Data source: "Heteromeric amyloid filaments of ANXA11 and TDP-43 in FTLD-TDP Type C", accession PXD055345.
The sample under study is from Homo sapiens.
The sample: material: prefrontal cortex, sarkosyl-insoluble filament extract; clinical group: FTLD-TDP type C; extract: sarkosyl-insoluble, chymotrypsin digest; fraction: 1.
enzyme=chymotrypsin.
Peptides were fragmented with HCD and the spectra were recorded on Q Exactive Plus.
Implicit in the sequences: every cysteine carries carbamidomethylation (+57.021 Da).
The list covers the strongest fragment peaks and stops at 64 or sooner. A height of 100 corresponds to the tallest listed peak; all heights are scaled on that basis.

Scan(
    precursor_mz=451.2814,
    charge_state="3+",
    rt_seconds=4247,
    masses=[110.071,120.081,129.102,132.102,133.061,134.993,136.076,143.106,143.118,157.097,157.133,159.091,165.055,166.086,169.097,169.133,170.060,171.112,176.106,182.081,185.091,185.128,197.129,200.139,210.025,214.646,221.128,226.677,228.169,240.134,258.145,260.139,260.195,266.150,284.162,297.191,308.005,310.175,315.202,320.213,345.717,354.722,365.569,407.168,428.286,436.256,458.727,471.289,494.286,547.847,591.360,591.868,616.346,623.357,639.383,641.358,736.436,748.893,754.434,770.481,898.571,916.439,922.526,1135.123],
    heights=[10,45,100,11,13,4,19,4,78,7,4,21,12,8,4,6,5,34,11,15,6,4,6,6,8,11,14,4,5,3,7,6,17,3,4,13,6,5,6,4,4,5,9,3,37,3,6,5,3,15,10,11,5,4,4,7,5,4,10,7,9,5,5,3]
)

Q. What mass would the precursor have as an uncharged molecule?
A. The expression (m/z − 1.00728) × 3 evaluates to 1350.822 Da.

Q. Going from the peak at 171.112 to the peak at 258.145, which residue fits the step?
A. The residue mass of serine (S) is 87.032, which matches the gap of 87.033.

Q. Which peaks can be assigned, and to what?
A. 132.10: y1 +L | 260.20: y2 +K | 428.29: y4 +PA | 214.65: y4^2+ | 770.48: y8 | 898.57: y9 +K | 547.85: y11^2+ +PV | 365.57: y11^3+ | 591.36: y12^2+ +S | 171.11: b2 +GL | 258.15: b3 +S | 639.38: y13-17^2+ | 240.13: b3-18 | 436.26: b5-18 | 143.12: a2 | 266.15: internal-SPV-18 | 284.16: internal-SPV | 297.19: internal-PAK | 591.87: y12^2+ isotope

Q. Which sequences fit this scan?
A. GLSPVKAGTLPAKL
Probability correct: 0.98